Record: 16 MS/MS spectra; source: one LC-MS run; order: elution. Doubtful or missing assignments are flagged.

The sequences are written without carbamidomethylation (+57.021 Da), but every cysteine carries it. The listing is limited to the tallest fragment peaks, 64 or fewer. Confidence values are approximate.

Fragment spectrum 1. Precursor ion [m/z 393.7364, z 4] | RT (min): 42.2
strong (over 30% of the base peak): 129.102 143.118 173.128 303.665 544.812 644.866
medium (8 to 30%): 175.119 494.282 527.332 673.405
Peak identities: y1 (175.119) | y9(2+) (494.282) | y10(2+) (544.812) | y12(2+) (644.866) | a2 (143.118)
Proposed peptide: LGLSLTGTGKELARR, very likely
PTMs: none
Monoisotopic mass: 1570.9155 Da
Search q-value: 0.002

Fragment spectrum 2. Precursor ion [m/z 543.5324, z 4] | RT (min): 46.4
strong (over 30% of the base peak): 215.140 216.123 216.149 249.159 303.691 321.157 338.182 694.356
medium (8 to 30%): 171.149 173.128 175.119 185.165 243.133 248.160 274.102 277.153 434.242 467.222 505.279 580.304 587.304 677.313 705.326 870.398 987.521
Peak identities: y1 (175.119) | y2 (338.182) | y3 (467.222) | y4 (580.304) | y5 (694.356) | y2-NH3 (321.157) | y5-NH3 (677.313) | b10-NH3 (987.521) | internal SGE (274.102)
Proposed peptide: KFGKGSNATISGESLNLEYR, very likely
PTMs: none
Monoisotopic mass: 2170.1018 Da
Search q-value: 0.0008

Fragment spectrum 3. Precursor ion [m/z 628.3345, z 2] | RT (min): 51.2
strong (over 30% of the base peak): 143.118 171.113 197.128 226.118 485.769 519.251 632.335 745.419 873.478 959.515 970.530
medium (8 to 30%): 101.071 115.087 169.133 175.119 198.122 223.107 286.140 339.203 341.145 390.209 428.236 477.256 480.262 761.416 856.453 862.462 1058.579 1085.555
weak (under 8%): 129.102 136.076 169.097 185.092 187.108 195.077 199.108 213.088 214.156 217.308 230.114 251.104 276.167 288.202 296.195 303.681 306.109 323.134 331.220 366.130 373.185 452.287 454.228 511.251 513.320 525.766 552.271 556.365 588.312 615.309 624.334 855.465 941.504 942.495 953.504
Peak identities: y1 (175.119) | y2 (276.167) | y3 (390.209) | y4 (519.251) | y5 (632.335) | y6 (745.419) | y7 (873.478) | y8 (970.530) | y8(2+) (485.769) | y9 (1085.555) | b2 (171.113) | b3 (286.140) | b5 (511.251) | b6 (624.334) | y3-NH3 (373.185) | y5-NH3 (615.309) | y7-H2O (855.465) | y7-NH3 (856.453) | y7-H2O(2+) (428.236) | y8-NH3 (953.504) | y8-NH3(2+) (477.256) | a2 (143.118) | internal DP-CO (185.092) | internal PQ-CO (198.122) | internal DP (213.088) | internal PQ (226.118) | internal PQI (339.203) | internal DPQ (341.145) | internal PQII (452.287) | internal IDPQ (454.228) | imm(Q) (101.071)
Proposed peptide: GIDPQIIENTR, near certain
PTMs: none
Monoisotopic mass: 1254.6568 Da
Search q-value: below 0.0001

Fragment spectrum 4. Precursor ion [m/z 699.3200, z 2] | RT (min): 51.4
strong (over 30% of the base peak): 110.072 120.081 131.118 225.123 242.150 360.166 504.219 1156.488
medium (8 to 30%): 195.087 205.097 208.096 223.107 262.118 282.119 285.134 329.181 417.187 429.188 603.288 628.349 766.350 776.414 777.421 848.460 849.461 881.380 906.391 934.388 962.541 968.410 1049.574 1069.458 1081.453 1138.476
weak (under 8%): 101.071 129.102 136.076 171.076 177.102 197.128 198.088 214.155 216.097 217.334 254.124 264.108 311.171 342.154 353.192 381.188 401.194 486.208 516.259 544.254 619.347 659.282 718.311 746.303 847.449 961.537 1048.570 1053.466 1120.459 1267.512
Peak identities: y2 (223.107) | y3 (360.166) | y4 (417.187) | y5 (504.219) | y6 (603.288) | y7 (766.350) | y8 (881.380) | y9 (968.410) | y10 (1069.458) | y11 (1156.488) | b2 (242.150) | b3 (329.181) | y2-H2O (205.097) | y3-H2O (342.154) | y5-H2O (486.208) | y11-H2O (1138.476) | y12-NH3 (1267.512) | b2-NH3 (225.123) | b3-H2O (311.171) | a2 (214.155) | internal GH (195.087) | internal QS-H2O (198.088) | internal QS (216.097) | internal SGH-H2O (264.108) | internal SGH (282.119) | internal HF (285.134) | internal VSGH (381.188) | internal SGHF (429.188) | imm(Q) (101.071) | imm(H) (110.072) | imm(F) (120.081) | imm(Y) (136.076)
Proposed peptide: LQSTSDYVSGHFG, near certain
PTMs: none
Monoisotopic mass: 1396.6259 Da
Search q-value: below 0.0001

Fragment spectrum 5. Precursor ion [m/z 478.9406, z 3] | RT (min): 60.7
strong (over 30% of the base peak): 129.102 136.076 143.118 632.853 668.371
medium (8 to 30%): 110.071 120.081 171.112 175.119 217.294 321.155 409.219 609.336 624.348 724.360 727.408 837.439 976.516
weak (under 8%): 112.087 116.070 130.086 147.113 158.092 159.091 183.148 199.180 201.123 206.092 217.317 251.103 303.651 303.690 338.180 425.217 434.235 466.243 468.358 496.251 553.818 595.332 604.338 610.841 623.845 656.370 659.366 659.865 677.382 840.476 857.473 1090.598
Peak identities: y1 (175.119) | y2 (338.180) | y3 (425.217) | y4 (496.251) | y5 (609.336) | y6 (724.360) | y7 (837.439) | y9(2+) (553.818) | y10(2+) (604.338) | y11(2+) (632.853) | y12(2+) (668.371) | b2 (171.112) | y1-NH3 (158.092) | y2-NH3 (321.155) | y8-NH3 (976.516) | y10-H2O(2+) (595.332) | y11-H2O(2+) (623.845) | y12-H2O(2+) (659.366) | y12-NH3(2+) (659.865) | a2 (143.118) | internal SY (251.103) | imm(R-NH3) (112.087) | imm(Y) (136.076)
Proposed peptide: VAGTLRLDLASYR, near certain
PTMs: none
Monoisotopic mass: 1433.7991 Da
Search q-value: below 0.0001

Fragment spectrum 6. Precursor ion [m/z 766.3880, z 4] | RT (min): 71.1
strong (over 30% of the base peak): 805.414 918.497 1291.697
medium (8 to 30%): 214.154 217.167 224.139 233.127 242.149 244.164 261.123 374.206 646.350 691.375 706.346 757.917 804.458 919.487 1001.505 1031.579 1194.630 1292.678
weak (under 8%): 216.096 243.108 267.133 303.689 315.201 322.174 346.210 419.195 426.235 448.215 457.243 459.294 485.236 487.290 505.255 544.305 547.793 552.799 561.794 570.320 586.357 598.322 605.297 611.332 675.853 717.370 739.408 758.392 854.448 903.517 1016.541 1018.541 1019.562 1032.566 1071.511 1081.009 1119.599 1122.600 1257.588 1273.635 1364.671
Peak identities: y2 (244.164) | y3 (315.201) | y5 (544.305) | y6 (691.375) | y7 (804.458) | y8 (903.517) | y9 (1018.541) | y10 (1119.599) | b2 (243.108) | b9(2+) (505.255) | b10(2+) (561.794) | b11(2+) (611.332) | b12(2+) (675.853) | y4-NH3 (426.235) | y12-NH3 (1273.635) | b10-H2O(2+) (552.799) | b13-H2O(2+) (717.370) | b20-H2O(2+) (1071.511)
Proposed peptide: NQLKHTDATLVETYSAGNTDVIFTQAPK, very likely
PTMs: none
Monoisotopic mass: 3061.5356 Da
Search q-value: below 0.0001
Likely co-fragmented peptide: QLPYILVTNNTTR (2+), giving b2 (242.149) | y5 (605.297) | y6 (706.346) | y7 (805.414) | y8 (918.497) | y9 (1031.579) | y11 (1291.697)

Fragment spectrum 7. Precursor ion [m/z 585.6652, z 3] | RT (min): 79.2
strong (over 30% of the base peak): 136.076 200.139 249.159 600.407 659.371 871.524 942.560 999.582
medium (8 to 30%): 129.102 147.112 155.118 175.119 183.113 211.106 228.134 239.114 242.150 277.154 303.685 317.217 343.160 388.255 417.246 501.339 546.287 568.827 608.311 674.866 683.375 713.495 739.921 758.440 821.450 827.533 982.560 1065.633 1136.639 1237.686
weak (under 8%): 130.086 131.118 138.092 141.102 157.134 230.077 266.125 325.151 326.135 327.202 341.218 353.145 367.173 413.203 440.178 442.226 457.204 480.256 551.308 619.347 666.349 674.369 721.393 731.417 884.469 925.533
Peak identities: y1 (175.119) | y3 (417.246) | y4 (546.287) | y5 (659.371) | y6 (758.440) | y7 (871.524) | y8 (999.582) | y9 (1136.639) | y9(2+) (568.827) | y10 (1237.686) | y11(2+) (683.375) | y12(2+) (739.921) | y13(2+) (821.450) | b2 (277.154) | b5 (619.347) | b7 (884.469) | y8-NH3 (982.560) | y11-H2O(2+) (674.369) | y11-NH3(2+) (674.866) | a2 (249.159) | internal TH (239.114) | internal LQ (242.150) | internal HQ (266.125) | internal QLV (341.218) | internal QTH (367.173) | internal LQTH (480.256) | imm(Y) (136.076)
Proposed peptide: LYLQTHQLVLELER, near certain
PTMs: none
Monoisotopic mass: 1753.9727 Da
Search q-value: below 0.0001

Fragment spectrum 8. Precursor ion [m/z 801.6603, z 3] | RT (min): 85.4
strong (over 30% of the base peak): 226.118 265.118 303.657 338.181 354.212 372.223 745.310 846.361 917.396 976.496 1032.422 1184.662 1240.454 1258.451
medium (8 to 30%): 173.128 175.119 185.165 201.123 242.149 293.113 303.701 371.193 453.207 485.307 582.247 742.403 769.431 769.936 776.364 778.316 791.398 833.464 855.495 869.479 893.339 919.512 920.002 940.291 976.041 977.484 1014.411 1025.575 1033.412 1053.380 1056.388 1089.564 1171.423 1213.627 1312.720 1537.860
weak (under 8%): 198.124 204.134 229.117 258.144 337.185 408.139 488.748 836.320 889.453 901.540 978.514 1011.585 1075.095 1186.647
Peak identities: y1 (175.119) | y2 (338.181) | y3 (453.207) | y4 (582.247) | y5 (745.310) | y6 (846.361) | y7 (917.396) | y8 (1032.422) | b7 (778.316) | b8 (893.339) | b9 (1056.388) | b10 (1171.423) | b11 (1258.451) | b18(2+) (1033.412) | y8-H2O (1014.411) | b11-H2O (1240.454) | internal YED (408.139)
Proposed peptide: DGYSFHADYDSLDATYEDYR, near certain
PTMs: none
Monoisotopic mass: 2401.9611 Da
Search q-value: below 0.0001

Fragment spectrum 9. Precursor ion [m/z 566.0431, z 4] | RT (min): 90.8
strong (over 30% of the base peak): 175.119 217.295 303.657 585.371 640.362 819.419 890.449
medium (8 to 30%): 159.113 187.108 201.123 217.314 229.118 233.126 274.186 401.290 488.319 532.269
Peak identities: y1 (175.119) | y2 (274.186) | y4 (532.269) | y7 (819.419) | y8 (890.449) | b6 (640.362) | internal SI (201.123) | internal LD (229.118)
Proposed peptide: KPEATILDSSESIASSLEEVR, very likely
PTMs: none
Monoisotopic mass: 2260.1434 Da
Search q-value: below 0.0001

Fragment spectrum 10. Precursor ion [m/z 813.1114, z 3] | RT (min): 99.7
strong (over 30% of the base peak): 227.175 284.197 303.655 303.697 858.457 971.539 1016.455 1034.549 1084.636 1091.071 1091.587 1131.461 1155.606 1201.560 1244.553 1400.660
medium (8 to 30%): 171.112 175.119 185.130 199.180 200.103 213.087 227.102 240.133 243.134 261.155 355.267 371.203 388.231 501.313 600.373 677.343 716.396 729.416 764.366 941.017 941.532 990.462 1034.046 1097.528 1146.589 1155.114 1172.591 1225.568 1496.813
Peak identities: y1 (175.119) | y3 (388.231) | y4 (501.313) | y5 (600.373) | y6 (729.416) | y7 (858.457) | y8 (971.539) | y9 (1084.636) | y13 (1496.813) | y16(2+) (941.017) | y17(2+) (1034.046) | y18(2+) (1091.071) | y19(2+) (1155.114) | b3 (371.203) | b11(2+) (677.343) | y19-NH3(2+) (1146.589) | b2-NH3 (240.133) | y19(2+) M+1 (1155.606)
Proposed peptide: KQNWVERPSLDILEEVIVNR, near certain
PTMs: none
Monoisotopic mass: 2436.3125 Da
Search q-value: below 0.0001

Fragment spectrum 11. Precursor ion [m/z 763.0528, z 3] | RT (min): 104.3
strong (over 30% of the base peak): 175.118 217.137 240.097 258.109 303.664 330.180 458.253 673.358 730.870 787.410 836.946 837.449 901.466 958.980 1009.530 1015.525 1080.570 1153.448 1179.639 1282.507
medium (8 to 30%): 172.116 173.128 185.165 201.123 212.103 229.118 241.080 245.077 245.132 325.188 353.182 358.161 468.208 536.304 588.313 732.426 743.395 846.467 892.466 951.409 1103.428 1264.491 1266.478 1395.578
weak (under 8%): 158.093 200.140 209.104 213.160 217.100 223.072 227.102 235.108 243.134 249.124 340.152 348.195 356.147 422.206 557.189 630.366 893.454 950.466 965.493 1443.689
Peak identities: y1 (175.118) | y5 (630.366) | y7(2+) (458.253) | y11(2+) (673.358) | y12(2+) (730.870) | y13(2+) (787.410) | y14(2+) (836.946) | y15(2+) (901.466) | y16(2+) (958.980) | y17(2+) (1015.525) | b2 (258.109) | y1-NH3 (158.093) | y12-NH3 (1443.689) | y15-H2O(2+) (892.466) | y16-NH3(2+) (950.466) | b2-H2O (240.097) | b2-NH3 (241.080) | b3-H2O (353.182) | b4-H2O (468.208) | internal VL-CO (185.165) | internal LD-CO (201.123) | internal VL (213.160) | internal LD (229.118) | internal DE (245.077) | internal LDE-H2O (340.152) | internal LDE (358.161) | y14(2+) M+1 (837.449)
Proposed peptide: EQLDEVLDTLTDREENVLR, near certain
PTMs: none
Monoisotopic mass: 2286.1339 Da
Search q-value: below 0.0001
Likely co-fragmented peptide: FSIVAYNPVFEIK (2+), giving b2 (235.108) | y4 (536.304) | y6 (732.426) | y7 (846.467) | y8 (1009.530) | y9 (1080.570) | y10 (1179.639)

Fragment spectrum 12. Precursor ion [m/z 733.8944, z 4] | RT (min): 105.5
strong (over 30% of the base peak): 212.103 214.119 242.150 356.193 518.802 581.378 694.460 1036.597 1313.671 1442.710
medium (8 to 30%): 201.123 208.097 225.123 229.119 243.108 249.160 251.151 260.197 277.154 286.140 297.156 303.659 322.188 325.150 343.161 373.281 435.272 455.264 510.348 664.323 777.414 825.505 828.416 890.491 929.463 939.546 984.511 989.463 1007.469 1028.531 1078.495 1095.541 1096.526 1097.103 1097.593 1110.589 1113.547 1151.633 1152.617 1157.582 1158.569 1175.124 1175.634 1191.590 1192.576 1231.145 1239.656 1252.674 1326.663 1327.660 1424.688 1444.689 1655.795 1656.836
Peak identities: y2 (260.197) | y3 (373.281) | y5 (581.378) | y6 (694.460) | y7 (825.505) | y8 (939.546) | y9 (1036.597) | y9(2+) (518.802) | y10 (1151.633) | y11 (1252.674) | y21(2+) (1175.124) | y22(2+) (1239.656) | b2 (242.150) | b3 (356.193) | b4 (455.264) | y22-NH3(2+) (1231.145) | b2-NH3 (225.123) | internal VT (201.123) | internal PN (212.103) | internal NV (214.119) | internal VE (229.119) | internal QN (243.108) | internal HL (251.151) | internal VEG (286.140) | internal LAH (322.188) | internal NVE-H2O (325.150) | internal NVE (343.161) | internal LAHL (435.272) | internal PNMLAH (664.323) | y21(2+) M+1 (1175.634)
Proposed peptide: IQNVEGVEVTRINDLTDPNMLAHLLK, near certain
PTMs: none
Monoisotopic mass: 2931.5488 Da
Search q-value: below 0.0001

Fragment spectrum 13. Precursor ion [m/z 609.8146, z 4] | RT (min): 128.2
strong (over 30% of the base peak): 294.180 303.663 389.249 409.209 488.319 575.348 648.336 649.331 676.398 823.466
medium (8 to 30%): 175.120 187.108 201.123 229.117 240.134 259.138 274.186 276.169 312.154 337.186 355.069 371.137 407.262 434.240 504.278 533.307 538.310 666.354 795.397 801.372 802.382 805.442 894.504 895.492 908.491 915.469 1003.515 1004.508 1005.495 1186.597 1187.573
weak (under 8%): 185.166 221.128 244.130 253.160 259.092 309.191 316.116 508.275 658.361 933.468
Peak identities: y2 (294.180) | y3 (407.262) | y4 (538.310) | y6 (795.397) | y7 (908.491) | y9 (1186.597) | b6 (666.354) | b2-H2O (240.134) | b3-H2O (337.186) | b4-H2O (434.240) | b5-H2O (533.307) | b6-H2O (648.336) | b6-NH3 (649.331) | b9-H2O (1005.495) | internal PVD (312.154) | internal PPVD (409.209) | internal PPVDV (508.275)
Proposed peptide: EKPPVDVEEVKDYLEQMLFK, very likely
PTMs: none
Monoisotopic mass: 2435.2294 Da
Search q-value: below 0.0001
Likely co-fragmented peptide: EADIKFDLAFTSVLTR (3+), giving y1 (175.120) | y2 (276.169) | b3 (316.116) | y3 (389.249) | y4 (488.319) | y5 (575.348) | y6 (676.398) | y7 (823.466) | y8 (894.504) | b9 (1003.515)

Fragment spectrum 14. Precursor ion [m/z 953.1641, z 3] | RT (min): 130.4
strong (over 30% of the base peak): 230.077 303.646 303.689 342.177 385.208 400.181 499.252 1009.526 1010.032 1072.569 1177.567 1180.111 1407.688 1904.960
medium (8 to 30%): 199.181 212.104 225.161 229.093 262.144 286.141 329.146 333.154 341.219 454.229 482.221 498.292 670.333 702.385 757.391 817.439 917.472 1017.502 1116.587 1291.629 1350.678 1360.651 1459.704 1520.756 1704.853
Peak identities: y2 (262.144) | y6 (702.385) | y9 (1072.569) | y11 (1350.678) | y12 (1407.688) | y13 (1520.756) | y14(2+) (817.439) | y16(2+) (917.472) | y17 (1904.960) | y18(2+) (1009.526) | y21(2+) (1180.111) | b3 (286.141) | b4 (400.181) | b5 (499.252) | b5-NH3 (482.221) | internal NN (229.093) | internal DN (230.077) | internal VDN (329.146) | internal NII (341.219) | internal NNI (342.177) | internal IAEA (385.208) | y18(2+) M+1 (1010.032)
Proposed peptide: AVDNVNNIIAEALIGYDVRDQQAIDK, near certain
PTMs: none
Monoisotopic mass: 2856.4618 Da
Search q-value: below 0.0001

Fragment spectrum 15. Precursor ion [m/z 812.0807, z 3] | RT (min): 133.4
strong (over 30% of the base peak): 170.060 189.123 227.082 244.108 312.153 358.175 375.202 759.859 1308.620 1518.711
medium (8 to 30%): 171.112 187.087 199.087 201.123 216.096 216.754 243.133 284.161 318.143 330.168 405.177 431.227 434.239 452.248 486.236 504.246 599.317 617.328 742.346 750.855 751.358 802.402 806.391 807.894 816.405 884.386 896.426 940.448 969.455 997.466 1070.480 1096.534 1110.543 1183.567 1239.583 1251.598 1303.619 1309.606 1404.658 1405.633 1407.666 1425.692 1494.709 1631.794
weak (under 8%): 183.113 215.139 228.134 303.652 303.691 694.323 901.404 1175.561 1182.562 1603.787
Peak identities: y2 (189.123) | y3 (375.202) | b2 (201.123) | b11 (1175.561) | b12 (1303.619) | b13 (1404.658) | b14 (1518.711) | b14(2+) (759.859) | b15 (1631.794) | b15(2+) (816.405) | y2-H2O (171.112) | b2-H2O (183.113) | b3-H2O (284.161) | b4-H2O (431.227) | b6-H2O (617.328) | b13-NH3(2+) (694.323) | b14-H2O(2+) (750.855) | b14-NH3(2+) (751.358) | b15-NH3(2+) (807.894) | p-NH3(3+) (806.391)
Proposed peptide: ISTFSVGPDRDQTNILESVWGL, very likely
PTMs: none
Monoisotopic mass: 2433.2176 Da
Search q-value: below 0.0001

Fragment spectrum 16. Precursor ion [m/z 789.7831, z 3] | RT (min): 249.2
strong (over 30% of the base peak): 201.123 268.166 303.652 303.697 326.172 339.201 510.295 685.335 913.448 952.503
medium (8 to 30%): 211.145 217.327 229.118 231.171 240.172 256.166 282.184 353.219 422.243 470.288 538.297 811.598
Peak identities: y2 (231.171) | b2 (229.118) | b3 (326.172) | b5 (510.295) | b9 (913.448) | a2 (201.123) | internal LAA (256.166) | internal PGI (268.166) | internal PLA (282.184) | internal PLAA (353.219) | internal PLAAAN (538.297)
Proposed peptide: DLPLAAANM(ox)PGIVFGLIAAITALV, toss-up

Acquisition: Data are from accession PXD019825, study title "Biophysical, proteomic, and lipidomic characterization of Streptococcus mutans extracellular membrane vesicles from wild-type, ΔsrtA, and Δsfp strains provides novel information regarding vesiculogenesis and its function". The sample was obtained from Streptococcus mutans serotype C. Conditions of this sample: material: cytoplasmic membrane; medium: Terleckyj defined medium; genotype: wild type. Digestion protease: trypsin. Acquired on Q Exactive HF.